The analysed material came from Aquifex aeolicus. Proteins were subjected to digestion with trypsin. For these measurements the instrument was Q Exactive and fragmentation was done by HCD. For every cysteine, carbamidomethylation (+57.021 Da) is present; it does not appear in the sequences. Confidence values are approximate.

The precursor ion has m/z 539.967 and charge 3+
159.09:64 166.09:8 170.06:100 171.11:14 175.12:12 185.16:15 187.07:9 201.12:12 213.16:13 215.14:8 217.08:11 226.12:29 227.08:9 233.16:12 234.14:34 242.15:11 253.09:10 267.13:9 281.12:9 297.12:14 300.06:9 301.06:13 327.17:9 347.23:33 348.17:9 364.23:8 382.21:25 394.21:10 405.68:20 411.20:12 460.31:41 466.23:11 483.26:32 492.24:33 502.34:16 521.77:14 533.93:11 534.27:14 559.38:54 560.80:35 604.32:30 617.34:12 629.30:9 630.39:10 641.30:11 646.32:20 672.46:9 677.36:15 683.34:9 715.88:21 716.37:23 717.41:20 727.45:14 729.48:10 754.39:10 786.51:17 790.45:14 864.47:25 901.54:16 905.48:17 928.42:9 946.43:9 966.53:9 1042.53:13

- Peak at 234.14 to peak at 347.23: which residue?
  gap=113.09; residue=leucine or isoleucine (L/I); residue mass=113.08

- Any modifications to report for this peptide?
  No, none to report.

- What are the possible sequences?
  NPSIAYADGGLVILSK
Estimated probability: 99%

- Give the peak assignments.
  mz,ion
234.14,y2
347.23,y3
460.31,y4
559.38,y5
672.46,y6
729.48,y7
786.51,y8
901.54,y9
483.26,b5
646.32,b6
946.43,b10
281.12,b3-H2O
394.21,b4-H2O
466.23,b5-NH3
629.30,b6-NH3
928.42,b10-H2O

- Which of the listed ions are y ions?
  y2, y3, y4, y5, y6, y7, y8 and y9.

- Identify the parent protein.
  Succinyl-CoA ligase alpha subunit (sucD1, O67729), residues 174 to 189.

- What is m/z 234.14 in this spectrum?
  The ion y2 gives the peak at m/z 234.14; it corresponds to the last 2 residues (SK), charge 1+.

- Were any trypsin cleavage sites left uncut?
  Count: 0.